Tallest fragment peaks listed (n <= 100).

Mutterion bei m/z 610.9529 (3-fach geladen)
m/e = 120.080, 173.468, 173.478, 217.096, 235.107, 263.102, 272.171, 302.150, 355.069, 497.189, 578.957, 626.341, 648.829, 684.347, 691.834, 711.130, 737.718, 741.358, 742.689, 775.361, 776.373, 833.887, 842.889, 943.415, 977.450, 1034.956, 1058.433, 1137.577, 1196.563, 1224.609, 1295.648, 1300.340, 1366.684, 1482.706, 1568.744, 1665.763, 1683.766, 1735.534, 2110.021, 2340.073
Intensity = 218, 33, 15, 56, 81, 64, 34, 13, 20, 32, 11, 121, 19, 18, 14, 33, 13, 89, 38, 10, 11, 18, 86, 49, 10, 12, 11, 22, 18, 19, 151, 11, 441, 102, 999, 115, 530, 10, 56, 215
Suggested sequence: FDSDAASPREEPRAPW
Estimated probability: 99%
Other candidates: none in contention
Modifications: none
Monoisotopic mass: 1829.8333 Da
Precursor mass error: +2.0 ppm
Explained intensity: 75%
Measured neutral mass: 1829.837 Da
What each peak is: 120.080 imm F, 235.107 a(2), 263.102 b(2), 302.150 y(2), 626.341 y(5), 741.358 y(13)^2+, 1137.577 y(9), 1224.609 y(10), 1295.648 y(11), 1366.684 y(12), 1568.744 y(14), 1665.763 y(15)-18, 1683.766 y(15)

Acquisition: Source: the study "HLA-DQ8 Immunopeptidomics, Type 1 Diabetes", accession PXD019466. The sample under study is from Homo sapiens. Peptides presented by HLA-DQ8 were immunopurified from one EBV-transformed B lymphoblastoid cell line to identify linear, spliced and modified peptides. The design is a single sample split into HPLC fractions, with no comparison between conditions. Recorded for this sample: material: B lymphoblastoid cells (EBV-transformed), HLA-DQ8 immunopurified peptides; extract: anti-HLA-DQ immunoaffinity, acid elution. Was there a digestion step? No, the peptides were measured without protease treatment. Spectrometer: Orbitrap Fusion.